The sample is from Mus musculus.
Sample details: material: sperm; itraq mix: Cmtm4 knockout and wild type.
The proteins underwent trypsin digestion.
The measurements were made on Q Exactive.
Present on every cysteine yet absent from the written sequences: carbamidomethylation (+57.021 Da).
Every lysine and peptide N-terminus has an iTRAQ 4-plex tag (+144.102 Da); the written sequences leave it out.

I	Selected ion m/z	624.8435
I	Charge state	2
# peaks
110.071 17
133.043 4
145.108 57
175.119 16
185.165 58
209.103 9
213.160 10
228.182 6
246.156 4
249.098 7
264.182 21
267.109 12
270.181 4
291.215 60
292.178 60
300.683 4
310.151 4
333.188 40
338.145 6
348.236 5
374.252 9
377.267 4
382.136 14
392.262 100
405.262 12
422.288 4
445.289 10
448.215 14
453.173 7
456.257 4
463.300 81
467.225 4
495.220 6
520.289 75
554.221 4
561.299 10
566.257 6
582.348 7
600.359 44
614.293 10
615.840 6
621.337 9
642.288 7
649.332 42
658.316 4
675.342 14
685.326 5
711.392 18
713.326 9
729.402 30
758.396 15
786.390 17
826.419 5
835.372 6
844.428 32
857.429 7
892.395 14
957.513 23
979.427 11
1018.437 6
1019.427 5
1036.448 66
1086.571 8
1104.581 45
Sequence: FIDEHATK
Chance of being right: 0.99
Modifications: only the fixed ones
Calculated mass: 1247.6754 Da
Matched intensity: 67%
Bonds covered: 7 of 7
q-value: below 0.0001
From protein: Protein disulfide-isomerase A4 (Pdia4, P08003)
Annotation: 291.22 [y(1)+], 392.26 [y(2)+], 463.30 [y(3)+], 600.36 [y(4)+], 300.68 [y(4)++], 729.40 [y(5)+], 844.43 [y(6)+], 957.51 [y(7)+], 292.18 [b(1)+], 405.26 [b(2)+], 520.29 [b(3)+], 649.33 [b(4)+], 786.39 [b(5)+], 857.43 [b(6)+], 374.25 [y(2)-H2O+], 445.29 [y(3)-H2O+], 582.35 [y(4)-H2O+], 711.39 [y(5)-H2O+], 826.42 [y(6)-H2O+], 264.18 [a(1)+], 377.27 [a(2)+], 621.34 [a(4)+], 758.40 [a(5)+], 615.84 [prec-H2O++], 209.10 [internal HA], 249.10 [internal EH-H2O], 267.11 [internal EH], 310.15 [internal HAT], 338.15 [internal EHA], 382.14 [internal DEH], 453.17 [internal DEHA], 495.22 [internal IDEH], 110.07 [immonium H], 145.11 [whole tag]